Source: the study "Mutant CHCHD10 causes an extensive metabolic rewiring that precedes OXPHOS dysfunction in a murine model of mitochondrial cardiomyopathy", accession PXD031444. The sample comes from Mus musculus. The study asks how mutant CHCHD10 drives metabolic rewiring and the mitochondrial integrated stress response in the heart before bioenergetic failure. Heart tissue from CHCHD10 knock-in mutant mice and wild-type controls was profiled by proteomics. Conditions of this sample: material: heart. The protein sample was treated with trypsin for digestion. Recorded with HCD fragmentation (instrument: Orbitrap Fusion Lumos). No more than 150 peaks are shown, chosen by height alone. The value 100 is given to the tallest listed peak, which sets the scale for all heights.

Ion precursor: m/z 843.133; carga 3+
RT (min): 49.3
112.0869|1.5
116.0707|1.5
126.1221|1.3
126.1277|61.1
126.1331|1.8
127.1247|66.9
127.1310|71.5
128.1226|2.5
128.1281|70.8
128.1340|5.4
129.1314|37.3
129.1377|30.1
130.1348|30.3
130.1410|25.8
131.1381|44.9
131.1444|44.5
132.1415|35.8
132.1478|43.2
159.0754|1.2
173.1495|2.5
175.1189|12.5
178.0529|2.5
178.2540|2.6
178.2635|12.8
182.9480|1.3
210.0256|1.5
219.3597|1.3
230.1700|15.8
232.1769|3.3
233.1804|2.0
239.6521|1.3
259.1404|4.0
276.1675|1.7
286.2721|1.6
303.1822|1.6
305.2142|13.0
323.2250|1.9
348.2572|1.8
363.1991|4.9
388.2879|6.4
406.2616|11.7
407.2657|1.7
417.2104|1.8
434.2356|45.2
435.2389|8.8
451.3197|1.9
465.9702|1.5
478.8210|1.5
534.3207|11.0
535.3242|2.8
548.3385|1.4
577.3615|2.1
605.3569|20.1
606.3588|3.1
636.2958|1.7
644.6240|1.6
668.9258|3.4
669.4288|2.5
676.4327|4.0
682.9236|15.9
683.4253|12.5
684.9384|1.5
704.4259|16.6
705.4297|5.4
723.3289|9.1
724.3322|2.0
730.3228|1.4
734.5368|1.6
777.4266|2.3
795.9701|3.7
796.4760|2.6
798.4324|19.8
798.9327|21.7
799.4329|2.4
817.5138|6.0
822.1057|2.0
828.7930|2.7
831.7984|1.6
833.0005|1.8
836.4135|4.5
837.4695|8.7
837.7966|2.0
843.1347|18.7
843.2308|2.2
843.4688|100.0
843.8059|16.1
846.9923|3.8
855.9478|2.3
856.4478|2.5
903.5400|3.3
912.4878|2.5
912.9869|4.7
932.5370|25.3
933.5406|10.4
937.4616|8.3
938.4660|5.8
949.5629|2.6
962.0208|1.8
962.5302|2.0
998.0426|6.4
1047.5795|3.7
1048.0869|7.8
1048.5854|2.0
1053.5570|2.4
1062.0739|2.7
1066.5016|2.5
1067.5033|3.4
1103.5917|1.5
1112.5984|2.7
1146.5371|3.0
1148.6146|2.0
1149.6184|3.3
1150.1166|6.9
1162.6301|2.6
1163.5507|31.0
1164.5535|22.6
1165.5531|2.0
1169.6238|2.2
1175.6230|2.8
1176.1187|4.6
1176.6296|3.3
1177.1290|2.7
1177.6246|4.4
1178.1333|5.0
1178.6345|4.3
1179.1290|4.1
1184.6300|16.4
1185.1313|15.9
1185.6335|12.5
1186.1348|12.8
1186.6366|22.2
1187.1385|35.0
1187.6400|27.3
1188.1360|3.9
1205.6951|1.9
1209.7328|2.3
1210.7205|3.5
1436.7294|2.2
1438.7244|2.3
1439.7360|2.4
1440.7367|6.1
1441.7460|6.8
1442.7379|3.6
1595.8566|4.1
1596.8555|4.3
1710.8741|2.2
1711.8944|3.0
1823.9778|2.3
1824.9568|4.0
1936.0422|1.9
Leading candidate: [TMTpro]-TQAVLDK[TMTpro]PETLSSDASTR
Probability correct: 0.99
Formula: C95[13C]14H185N25[15N]4O38
Monoisotopic mass: 2526.3786 Da
Backbone bonds with an ion: 16 of 17
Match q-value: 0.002
From protein: Very long-chain specific acyl-CoA dehydrogenase, mitochondrial (Acadvl, P50544)
Residues: 46-63
Cleavage: one end was not made by the enzyme
Annotated peaks:
112.0869,Imm-R-NH3
126.1221,reporter ion
126.1277,reporter ion
126.1331,reporter ion
127.1247,reporter ion
127.1310,reporter ion
128.1226,reporter ion
128.1281,reporter ion
128.1340,reporter ion
129.1314,reporter ion
129.1377,reporter ion
130.1348,reporter ion
130.1410,reporter ion
131.1381,reporter ion
131.1444,reporter ion
132.1415,reporter ion
132.1478,reporter ion
159.0754,internal AS
175.1189,y1
259.1404,y2-NH3
276.1675,y2
305.2142,tag ion
363.1991,y3
406.2616,b1
407.2657,b1 isotope
417.2104,y4-NH3
434.2356,y4
435.2389,y4 isotope
534.3207,b2
535.3242,b2 isotope
548.3385,internal DK[TMTpro]
577.3615,a3
605.3569,b3
606.3588,b3 isotope
636.2958,y6
676.4327,a4
682.9236,b7++
683.4253,b7++ isotope
704.4259,b4
705.4297,b4 isotope
723.3289,y7
724.3322,y7 isotope
795.9701,b9++
796.4760,b9++ isotope
798.4324,y12++
798.9327,y12++ isotope
799.4329,y12++ 2nd isotope
817.5138,b5
836.4135,y8
843.1347,p+++
855.9478,y13++
856.4478,y13++ isotope
912.4878,y14++
912.9869,y14++ isotope
932.5370,b6
933.5406,b6 isotope
937.4616,y9
938.4660,y9 isotope
962.0208,y15++
962.5302,y15++ isotope
1047.5795,b14++
1048.0869,b14++ isotope
1048.5854,b14++ 2nd isotope
1066.5016,y10
1146.5371,y11-NH3
1163.5507,y11
1164.5535,y11 isotope
1165.5531,y11 2nd isotope
1595.8566,y12
1596.8555,y12 isotope
1710.8741,y13
1823.9778,y14